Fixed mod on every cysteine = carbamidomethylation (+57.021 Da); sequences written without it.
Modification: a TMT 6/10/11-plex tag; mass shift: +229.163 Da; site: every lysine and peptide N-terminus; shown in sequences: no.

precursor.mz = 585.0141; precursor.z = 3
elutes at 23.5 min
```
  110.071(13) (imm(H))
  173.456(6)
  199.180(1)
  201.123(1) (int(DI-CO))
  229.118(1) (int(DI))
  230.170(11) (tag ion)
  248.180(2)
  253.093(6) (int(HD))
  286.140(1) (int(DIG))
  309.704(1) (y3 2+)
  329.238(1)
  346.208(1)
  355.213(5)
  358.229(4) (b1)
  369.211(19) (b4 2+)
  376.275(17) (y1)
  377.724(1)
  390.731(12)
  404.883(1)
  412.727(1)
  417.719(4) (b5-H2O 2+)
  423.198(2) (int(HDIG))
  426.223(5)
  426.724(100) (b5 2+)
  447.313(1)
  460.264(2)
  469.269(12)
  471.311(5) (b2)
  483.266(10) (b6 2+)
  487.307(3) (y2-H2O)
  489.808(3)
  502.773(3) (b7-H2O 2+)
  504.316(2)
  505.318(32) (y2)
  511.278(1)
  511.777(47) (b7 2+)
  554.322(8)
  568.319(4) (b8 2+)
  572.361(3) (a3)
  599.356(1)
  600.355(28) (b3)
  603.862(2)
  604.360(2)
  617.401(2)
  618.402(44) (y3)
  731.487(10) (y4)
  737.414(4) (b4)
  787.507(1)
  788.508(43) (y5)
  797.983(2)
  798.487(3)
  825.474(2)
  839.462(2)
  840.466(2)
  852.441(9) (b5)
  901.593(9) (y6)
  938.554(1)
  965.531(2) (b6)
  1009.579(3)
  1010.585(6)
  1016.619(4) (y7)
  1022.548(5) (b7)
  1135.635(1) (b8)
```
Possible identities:
* QLEHDIGIIEK, 0.99
Calculated mass: 1752.0187 Da | Error: +1.0 ppm | Bond coverage: 10 of 10 | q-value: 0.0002 | Organism: Homo sapiens | Residues whose order the peaks leave open: none

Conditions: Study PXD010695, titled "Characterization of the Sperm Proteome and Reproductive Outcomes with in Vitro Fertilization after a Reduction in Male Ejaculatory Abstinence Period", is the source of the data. Species of origin: Homo sapiens. Conditions of this sample: material: sperm from semen; clinical group: normal. Protease: trypsin. Fragmentation: HCD; instrument: Orbitrap Fusion.